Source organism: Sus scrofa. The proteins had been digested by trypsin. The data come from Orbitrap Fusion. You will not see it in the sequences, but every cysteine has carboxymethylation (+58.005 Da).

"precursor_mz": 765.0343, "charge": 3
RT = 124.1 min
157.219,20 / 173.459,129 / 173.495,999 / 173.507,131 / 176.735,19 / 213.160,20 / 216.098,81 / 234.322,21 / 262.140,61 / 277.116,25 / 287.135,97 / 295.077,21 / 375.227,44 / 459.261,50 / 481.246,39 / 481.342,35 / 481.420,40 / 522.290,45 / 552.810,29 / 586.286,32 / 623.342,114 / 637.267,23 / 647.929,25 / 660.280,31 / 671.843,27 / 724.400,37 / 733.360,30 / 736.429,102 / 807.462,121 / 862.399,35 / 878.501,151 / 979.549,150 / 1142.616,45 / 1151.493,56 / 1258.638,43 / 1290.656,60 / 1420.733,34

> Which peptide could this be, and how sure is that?
SQALDAFESSDYTAAITFLDK
Probability: 0.99
Alternative assignments: -

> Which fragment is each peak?
216.098 b(2), 262.140 y(2), 287.135 b(3), 375.227 y(3), 522.290 y(4), 586.286 b(6), 623.342 y(5), 733.360 b(7), 736.429 y(6), 807.462 y(7), 862.399 b(8), 878.501 y(8), 979.549 y(9), 1142.616 y(10), 1151.493 b(11)

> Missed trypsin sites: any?
None were missed.